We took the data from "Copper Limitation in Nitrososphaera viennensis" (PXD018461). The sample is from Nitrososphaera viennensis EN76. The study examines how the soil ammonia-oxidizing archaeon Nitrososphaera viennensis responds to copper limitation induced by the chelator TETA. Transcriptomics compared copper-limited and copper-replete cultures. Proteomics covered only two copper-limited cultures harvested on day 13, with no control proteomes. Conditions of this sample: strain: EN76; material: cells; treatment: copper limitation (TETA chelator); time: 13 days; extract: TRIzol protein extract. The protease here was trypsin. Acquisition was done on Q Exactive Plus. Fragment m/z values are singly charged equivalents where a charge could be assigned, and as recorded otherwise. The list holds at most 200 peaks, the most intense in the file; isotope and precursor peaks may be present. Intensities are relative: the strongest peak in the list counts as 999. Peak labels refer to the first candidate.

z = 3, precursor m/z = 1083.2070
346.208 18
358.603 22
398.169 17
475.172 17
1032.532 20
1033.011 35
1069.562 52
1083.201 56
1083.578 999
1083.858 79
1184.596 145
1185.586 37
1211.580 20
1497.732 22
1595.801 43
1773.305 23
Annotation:
| m/z | ion |
|---|---|
| 346.208 | y(3) |
| 1595.801 | y(13) |
| 1032.532 | y(18)++ |
| 1069.562 | b(10) |
| 1184.596 | b(11) |
| 398.169 | int. DGPQ |
Putative peptide: RGQEVTADVIDGPQSVVWDEAENRLHAQK [tentative]